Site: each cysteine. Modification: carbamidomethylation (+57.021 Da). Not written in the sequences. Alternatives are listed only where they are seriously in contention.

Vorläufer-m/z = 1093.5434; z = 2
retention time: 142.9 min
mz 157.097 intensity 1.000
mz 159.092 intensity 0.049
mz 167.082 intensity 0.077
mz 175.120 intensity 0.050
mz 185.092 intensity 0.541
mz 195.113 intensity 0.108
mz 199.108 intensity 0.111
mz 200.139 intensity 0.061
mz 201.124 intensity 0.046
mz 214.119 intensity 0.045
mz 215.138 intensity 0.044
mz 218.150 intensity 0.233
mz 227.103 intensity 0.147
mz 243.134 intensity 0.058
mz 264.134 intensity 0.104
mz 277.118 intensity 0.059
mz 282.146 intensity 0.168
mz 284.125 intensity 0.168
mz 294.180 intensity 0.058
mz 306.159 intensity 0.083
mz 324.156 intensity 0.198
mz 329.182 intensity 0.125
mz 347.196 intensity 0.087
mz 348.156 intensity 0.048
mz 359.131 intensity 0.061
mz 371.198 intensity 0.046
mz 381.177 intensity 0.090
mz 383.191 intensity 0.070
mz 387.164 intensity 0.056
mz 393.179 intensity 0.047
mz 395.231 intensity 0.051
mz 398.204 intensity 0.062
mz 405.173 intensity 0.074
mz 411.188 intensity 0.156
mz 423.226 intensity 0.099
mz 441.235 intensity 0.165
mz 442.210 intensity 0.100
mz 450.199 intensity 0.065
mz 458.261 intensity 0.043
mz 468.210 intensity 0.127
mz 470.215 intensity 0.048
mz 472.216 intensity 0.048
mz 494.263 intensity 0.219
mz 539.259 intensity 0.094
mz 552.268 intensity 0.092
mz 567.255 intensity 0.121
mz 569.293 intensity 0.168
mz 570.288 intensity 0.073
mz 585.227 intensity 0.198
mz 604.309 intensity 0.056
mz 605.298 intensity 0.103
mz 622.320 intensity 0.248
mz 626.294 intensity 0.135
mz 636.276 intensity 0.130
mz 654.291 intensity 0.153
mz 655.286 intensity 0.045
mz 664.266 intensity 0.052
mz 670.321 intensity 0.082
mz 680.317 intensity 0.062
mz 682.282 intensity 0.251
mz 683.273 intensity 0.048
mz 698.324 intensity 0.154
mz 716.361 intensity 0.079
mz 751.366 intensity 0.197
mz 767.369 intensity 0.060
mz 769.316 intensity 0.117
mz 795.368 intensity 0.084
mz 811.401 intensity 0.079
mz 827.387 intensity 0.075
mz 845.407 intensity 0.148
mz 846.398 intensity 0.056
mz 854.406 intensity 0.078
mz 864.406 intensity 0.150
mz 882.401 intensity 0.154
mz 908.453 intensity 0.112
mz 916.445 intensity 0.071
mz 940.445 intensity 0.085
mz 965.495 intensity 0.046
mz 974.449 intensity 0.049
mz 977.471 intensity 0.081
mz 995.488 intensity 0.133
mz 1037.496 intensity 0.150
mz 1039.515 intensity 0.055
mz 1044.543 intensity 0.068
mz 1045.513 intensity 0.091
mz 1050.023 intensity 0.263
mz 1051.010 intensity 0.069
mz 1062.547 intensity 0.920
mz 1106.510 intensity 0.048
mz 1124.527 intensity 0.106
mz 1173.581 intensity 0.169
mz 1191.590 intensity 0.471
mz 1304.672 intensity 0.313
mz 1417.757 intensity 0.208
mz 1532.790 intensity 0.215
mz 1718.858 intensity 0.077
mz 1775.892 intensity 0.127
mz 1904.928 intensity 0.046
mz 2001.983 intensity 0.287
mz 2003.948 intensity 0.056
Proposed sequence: SPPEGWDLIEPTLEQFEAK (confidence 0.99)
Modifications: none; Cleavages seen: 16 of 18; From protein: Protein BUD31 homolog (bud-31, P34313); Location: 13-31; Neutral mass: 2185.072 Da; Order not shown by the fragments: T12-L13, A18-K19
Fragment assignments: a2 157.097, immonium W 159.092, b2-H2O 167.082, b2 185.092, internal PP 195.113, internal PT 199.108, y2-H2O 200.139, y2-NH3 201.124, internal TL 215.138, y2 218.150, internal PE 227.103, internal IE 243.134, b3-H2O 264.134, internal FE 277.118, b3 282.146, internal PEG 284.125, internal PPE 324.156, y3-H2O 329.182, y3 347.196, internal FEA 348.156, internal PPEG 381.177, a4 383.191, b4-H2O 393.179, b4 411.188, internal IEPT 441.235, b5-H2O 450.199, b5 468.210, y4 494.263, internal PPEGW 567.255, internal PTLEQ 569.293, internal PEGWD 585.227, y5-H2O 604.309, y5-NH3 605.298, y5 622.320, a6 626.294, b6-H2O 636.276, b6 654.291, internal PPEGWD 682.282, internal PTLEQF 716.361, y6 751.366, b7 769.316, a8 854.406, b8 882.401, y8 965.495, b9-H2O 977.471, b9 995.488, y9-H2O 1044.543, y9-NH3 1045.513, y18²⁺ 1050.023, y9 1062.547, b10-H2O 1106.510, b10 1124.527, y10-H2O 1173.581, y10 1191.590, y11 1304.672, y12 1417.757, y13 1532.790, y14 1718.858, y15 1775.892, y16 1904.928, y17 2001.983

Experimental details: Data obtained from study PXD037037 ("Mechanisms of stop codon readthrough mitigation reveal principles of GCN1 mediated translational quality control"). The study's record names Caenorhabditis elegans and Homo sapiens. The proteins were cleaved with trypsin. Spectra from Q Exactive HF, fragmentation method HCD.